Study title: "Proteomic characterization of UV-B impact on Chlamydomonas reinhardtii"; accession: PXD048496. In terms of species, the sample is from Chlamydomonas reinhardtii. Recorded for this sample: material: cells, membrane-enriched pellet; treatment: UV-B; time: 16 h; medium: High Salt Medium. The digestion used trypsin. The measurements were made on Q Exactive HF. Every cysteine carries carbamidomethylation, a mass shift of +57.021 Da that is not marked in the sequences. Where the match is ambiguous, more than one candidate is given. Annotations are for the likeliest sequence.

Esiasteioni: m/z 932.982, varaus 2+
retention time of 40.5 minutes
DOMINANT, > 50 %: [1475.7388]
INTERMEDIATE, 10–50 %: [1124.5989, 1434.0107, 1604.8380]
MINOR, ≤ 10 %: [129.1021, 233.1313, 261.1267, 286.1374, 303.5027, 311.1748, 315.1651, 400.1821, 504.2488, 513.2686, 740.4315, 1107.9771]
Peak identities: 233.1313 is a2, 261.1267 is b2, 286.1374 is int(VAD), 400.1821 is int(NVAD), 504.2488 is y5, 1475.7388 is b13, 1604.8380 is y15
Interpretation: M(+15.99)IKPLSYLNVADNSGAR - 60%